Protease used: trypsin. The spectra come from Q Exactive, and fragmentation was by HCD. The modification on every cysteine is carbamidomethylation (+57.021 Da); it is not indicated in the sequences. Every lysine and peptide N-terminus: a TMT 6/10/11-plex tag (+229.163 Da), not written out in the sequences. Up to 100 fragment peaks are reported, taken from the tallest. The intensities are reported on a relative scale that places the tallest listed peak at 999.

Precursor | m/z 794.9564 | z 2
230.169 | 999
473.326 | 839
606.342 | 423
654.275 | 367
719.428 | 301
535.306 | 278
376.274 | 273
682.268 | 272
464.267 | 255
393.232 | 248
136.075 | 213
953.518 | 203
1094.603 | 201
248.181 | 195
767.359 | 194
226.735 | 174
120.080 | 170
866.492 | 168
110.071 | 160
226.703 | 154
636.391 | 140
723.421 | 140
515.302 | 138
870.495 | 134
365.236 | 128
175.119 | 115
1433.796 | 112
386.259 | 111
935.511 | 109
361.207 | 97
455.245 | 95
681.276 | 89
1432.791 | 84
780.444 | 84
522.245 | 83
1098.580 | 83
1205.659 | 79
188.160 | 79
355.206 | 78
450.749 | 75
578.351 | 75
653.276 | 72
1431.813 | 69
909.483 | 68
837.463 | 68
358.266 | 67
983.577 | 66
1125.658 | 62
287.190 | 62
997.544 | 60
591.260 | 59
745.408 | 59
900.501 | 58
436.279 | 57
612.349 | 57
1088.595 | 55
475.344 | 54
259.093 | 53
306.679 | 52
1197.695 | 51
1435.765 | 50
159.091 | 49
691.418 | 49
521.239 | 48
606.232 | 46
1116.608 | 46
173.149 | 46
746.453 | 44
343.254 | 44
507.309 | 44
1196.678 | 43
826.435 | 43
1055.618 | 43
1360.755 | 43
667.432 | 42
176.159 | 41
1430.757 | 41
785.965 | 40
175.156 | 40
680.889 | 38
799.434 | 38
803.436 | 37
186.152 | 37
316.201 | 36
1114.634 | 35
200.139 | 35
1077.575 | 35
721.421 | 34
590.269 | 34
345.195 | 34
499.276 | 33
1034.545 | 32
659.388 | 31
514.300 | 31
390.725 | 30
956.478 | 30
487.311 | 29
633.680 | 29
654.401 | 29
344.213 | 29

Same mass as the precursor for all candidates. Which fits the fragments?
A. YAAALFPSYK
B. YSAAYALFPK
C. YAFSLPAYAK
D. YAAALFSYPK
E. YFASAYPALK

It's D: YAAALFSYPK.

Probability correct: 99%
Assigned peaks: 120.080 (imm F); 136.075 (imm Y); 230.169 (intact tag); 358.266 (y1-H2O); 365.236 (a1); 376.274 (y1); 393.232 (b1); 436.279 (a2); 464.267 (b2); 473.326 (y2); 507.309 (a3); 535.306 (b3); 578.351 (a4); 606.342 (b4); 636.391 (y3); 719.428 (b5); 723.421 (y4); 785.965 (precursor-H2O 2+); 866.492 (b6); 870.495 (y5); 935.511 (b7-H2O); 953.518 (b7); 983.577 (y6); 1098.580 (b8-H2O); 1125.658 (y8); 1196.678 (y9); 1197.695 (y9 13C)